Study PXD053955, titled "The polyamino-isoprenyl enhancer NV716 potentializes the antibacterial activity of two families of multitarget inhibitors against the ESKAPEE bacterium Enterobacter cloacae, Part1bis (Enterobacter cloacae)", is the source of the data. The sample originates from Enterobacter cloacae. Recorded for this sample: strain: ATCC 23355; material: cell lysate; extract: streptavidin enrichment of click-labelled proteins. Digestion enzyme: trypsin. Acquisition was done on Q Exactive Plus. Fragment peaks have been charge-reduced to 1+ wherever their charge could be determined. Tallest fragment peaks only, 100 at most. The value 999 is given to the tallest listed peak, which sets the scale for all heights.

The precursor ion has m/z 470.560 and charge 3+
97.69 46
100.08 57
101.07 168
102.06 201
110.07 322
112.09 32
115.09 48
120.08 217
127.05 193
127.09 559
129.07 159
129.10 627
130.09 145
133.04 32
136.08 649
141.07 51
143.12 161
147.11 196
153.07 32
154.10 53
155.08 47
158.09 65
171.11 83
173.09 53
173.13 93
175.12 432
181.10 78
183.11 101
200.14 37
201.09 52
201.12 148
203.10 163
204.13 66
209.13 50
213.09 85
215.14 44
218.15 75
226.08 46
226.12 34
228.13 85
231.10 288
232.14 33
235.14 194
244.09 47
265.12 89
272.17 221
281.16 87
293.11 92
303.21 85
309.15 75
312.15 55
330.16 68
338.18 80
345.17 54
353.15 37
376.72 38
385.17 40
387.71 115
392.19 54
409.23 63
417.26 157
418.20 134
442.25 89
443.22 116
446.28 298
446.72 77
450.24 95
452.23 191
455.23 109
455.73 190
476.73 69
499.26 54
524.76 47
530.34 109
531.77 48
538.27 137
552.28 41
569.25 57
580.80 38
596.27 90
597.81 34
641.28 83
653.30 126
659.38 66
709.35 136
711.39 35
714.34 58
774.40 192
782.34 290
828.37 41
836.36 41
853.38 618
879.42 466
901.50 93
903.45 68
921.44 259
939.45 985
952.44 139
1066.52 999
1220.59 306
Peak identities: 853.38 -> y7 | 175.12 -> y1 | 110.07 -> Imm-H | 782.34 -> y6 | 272.17 -> y2 | 102.06 -> Imm-E | 101.07 -> a2 | 129.07 -> b2 | 952.44 -> y8 | 538.27 -> y4 | 653.30 -> y5 | 228.13 -> b3 | 476.73 -> y8^2 | 330.16 -> internal-VTE | 158.09 -> y1-17 | 409.23 -> y3 | 312.15 -> internal-VTE-18 | 836.36 -> y7-17 | 200.14 -> a3 | 112.09 -> Imm-R-17
Rank 1: GAVTEVAEDEHPR
How sure: high
Formula: C58H92N18O23
Matched intensity: 23%
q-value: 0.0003
Organism: Enterobacter cloacae
Order not shown by the fragments: G1-A2, T4-E5